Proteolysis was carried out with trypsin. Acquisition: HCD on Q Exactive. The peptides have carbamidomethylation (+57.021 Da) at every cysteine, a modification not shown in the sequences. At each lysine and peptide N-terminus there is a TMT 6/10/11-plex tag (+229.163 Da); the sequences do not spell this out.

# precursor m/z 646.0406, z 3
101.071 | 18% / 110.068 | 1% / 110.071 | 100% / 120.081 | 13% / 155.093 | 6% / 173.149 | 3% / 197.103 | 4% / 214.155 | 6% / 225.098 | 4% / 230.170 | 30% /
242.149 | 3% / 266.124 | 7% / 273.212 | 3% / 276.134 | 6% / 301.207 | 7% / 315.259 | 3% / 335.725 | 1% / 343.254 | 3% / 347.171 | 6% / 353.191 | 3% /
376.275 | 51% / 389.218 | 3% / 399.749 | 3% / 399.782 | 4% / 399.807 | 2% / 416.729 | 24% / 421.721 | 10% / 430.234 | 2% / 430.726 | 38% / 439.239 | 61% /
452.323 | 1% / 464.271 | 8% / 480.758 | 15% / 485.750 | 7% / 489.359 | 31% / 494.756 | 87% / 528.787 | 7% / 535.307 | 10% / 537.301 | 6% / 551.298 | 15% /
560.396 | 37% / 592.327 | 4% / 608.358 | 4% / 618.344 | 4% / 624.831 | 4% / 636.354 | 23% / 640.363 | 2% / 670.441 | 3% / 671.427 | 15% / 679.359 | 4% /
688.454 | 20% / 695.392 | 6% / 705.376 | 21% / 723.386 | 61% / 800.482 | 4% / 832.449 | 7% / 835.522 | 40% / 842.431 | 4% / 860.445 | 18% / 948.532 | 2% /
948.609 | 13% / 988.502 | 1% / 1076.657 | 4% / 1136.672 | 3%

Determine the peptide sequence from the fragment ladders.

With a charge of 3+, the precursor at m/z 646.0406 amounts to 1935.100 Da as a neutral molecule.

Reading from the C-terminal end, the y series starts at water plus a proton (19.018):
y1 376.275: +357.257 = K(+229.16)
y2 489.359: +113.084 = L/I
y3 560.396: +71.037 = A
y4 688.454: +128.058 = Q
y5 835.522: +147.068 = F
y6 948.609: +113.087 = L/I
y7 1076.657: +128.048 = Q
Between the last y ion and the whole peptide (MH+): 859.45 = a gap, not read here

Here is the b series, read from the N-terminus and starting from a proton (1.007):
b1 301.207: +300.200 = A with the terminal +229.16
b2 464.271: +163.064 = Y
b3 535.307: +71.036 = A
b4 636.354: +101.047 = T
b5 723.386: +87.032 = S
b6 860.445: +137.059 = H
b7 988.502: +128.057 = Q

With a calculated mass of 1935.098 Da, AYATSHQIFQAIK is the matched peptide. These steps cannot tell L from I.

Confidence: 99%
What each peak is: 101.071: immonium Q, 110.071: immonium H, 120.081: immonium F, 197.103: int. SH-CO, 214.155: int. QI-CO, 225.098: int. SH, 230.170: whole tag, 242.149: int. QI, 266.124: int. HQ, 273.212: a1, 276.134: int. FQ, 301.207: b1, 347.171: int. FQA, 376.275: y1, 389.218: int. QIF, 421.721: b6-H2O++, 430.726: b6++, 464.271: b2, 485.750: b7-H2O++, 489.359: y2, 494.756: b7++, 535.307: b3, 551.298: b8++, 560.396: y3, 608.358: a4, 618.344: b4-H2O, 624.831: b9++, 636.354: b4, 640.363: precursor-NH3+++, 670.441: y4-H2O, 671.427: y4-NH3, 688.454: y4, 695.392: a5, 705.376: b5-H2O, 723.386: b5, 832.449: a6, 835.522: y5, 842.431: b6-H2O, 860.445: b6, 948.609: y6, 988.502: b7, 1076.657: y7